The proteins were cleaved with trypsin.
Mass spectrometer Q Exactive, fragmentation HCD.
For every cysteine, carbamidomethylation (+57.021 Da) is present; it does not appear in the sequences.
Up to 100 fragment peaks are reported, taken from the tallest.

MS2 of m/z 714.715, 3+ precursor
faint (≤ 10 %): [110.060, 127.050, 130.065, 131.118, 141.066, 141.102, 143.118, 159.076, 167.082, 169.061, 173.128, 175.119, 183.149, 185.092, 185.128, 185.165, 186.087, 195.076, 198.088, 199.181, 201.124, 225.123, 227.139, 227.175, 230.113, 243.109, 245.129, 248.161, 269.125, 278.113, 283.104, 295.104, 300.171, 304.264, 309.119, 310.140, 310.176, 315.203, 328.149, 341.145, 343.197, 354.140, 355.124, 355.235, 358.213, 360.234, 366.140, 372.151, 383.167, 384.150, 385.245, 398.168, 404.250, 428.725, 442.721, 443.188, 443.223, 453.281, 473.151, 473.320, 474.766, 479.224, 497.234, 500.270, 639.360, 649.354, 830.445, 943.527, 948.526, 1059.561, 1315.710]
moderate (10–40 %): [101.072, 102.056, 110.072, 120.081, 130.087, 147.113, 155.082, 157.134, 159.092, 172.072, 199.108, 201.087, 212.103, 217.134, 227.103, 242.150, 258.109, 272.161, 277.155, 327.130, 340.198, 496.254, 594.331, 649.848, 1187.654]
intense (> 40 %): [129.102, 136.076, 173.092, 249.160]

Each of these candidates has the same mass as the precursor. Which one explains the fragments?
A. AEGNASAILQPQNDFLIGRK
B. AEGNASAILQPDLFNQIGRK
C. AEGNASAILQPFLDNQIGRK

C
Per candidate, the matched b and y ions number 10 for A, 11 for B and 13 for C.

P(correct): 99%
Fragment annotation:
101.072 → imm. Q
102.056 → imm. E
120.081 → imm. F
129.102 → y1-H2O
130.087 → y1-NH3
147.113 → y1
173.092 → a2
201.087 → b2
230.113 → a3
243.109 → int. GNA
258.109 → b3
272.161 → int. SAI
343.197 → int. ASAI
354.140 → b4-H2O
355.124 → b4-NH3
355.235 → int. ILQ
358.213 → y6++
360.234 → y3
372.151 → b4
385.245 → int. SAIL
443.188 → b5
473.320 → y4
594.331 → y10++
649.354 → y11-H2O++
649.848 → y11-NH3++
830.445 → y7
943.527 → y8
1187.654 → y10
1315.710 → y11